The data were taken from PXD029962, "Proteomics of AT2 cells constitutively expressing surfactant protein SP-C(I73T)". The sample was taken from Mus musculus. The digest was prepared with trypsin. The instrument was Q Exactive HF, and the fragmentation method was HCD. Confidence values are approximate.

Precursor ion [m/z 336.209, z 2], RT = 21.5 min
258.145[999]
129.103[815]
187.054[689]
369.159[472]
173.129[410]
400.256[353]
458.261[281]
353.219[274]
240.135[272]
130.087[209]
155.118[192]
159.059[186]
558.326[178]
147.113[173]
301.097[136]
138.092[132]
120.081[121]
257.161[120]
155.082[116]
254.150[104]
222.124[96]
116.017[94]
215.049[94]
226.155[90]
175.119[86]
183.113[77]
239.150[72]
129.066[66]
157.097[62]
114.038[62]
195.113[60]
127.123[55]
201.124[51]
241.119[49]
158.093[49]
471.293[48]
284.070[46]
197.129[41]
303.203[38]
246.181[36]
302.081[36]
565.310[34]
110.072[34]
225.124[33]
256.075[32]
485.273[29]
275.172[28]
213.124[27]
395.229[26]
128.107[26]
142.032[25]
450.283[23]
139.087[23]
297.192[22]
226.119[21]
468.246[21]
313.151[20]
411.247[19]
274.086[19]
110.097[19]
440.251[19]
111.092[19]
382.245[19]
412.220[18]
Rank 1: ISAPGVK
Est. probability: 99%
Lower-ranked matches: none in contention
Modifications: none | Elemental formula: C30H54N8O9 | Calculated mass: 670.4014 Da | Bonds covered: 6 of 6 | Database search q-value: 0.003 | Organism: Mus musculus | Neutral mass: 670.403 Da
Peak identities:
129.103 y1-H2O
130.087 y1-NH3
147.113 y1
173.129 a2
183.113 b2-H2O
201.124 b2
226.119 internal APG
246.181 y2
254.150 b3-H2O
303.203 y3
313.151 internal SAPG
382.245 y4-H2O
400.256 y4
471.293 y5
558.326 y6